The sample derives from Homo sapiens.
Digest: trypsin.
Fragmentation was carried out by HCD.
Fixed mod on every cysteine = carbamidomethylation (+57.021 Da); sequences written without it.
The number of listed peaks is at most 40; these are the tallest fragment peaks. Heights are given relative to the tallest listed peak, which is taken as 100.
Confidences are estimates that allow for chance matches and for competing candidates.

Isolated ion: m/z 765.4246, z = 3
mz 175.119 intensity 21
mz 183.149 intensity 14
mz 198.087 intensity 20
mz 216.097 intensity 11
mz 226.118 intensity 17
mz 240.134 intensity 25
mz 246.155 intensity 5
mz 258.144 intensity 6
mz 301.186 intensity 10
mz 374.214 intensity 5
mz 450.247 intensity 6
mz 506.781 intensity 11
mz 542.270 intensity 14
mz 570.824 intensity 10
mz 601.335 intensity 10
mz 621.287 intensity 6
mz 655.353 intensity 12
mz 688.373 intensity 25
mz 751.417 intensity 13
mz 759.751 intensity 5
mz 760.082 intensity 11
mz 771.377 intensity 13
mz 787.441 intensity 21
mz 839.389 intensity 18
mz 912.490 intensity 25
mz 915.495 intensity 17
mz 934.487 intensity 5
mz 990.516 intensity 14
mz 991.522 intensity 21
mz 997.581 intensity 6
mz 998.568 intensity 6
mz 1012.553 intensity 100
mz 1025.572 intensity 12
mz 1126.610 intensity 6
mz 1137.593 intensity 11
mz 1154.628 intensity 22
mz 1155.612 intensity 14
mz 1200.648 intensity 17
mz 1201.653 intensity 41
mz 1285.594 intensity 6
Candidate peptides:
  [Carbamyl]-RVQDILSGIEKPQVSNIQAR (prob. 99%)
PTMs: carbamylation on the N-terminus
Molecular formula: C97H168N32O32
Theoretical neutral mass: 2293.2502 Da
Mass error: +0.8 ppm
Protein's organism: Homo sapiens
Order taken from the database: R1-D4, L6-G8, N16-I17
Fragment assignments: 1012.553 y9, 240.134 int EK-H2O, 688.373 y6, 912.490 b8, 1154.628 b10, 787.441 y7, 175.119 y1, 915.495 y8, 226.118 int PQ, 542.270 b4, 751.417 b6-NH3, 1025.572 b9, 655.353 b5, 506.781 y9++, 760.082 p-NH3+++ iso1, 1137.593 b10-NH3, 601.335 y5, 570.824 y10++, 997.581 a9, 258.144 int EK, 374.214 y3, 246.155 y2, 759.751 p-NH3+++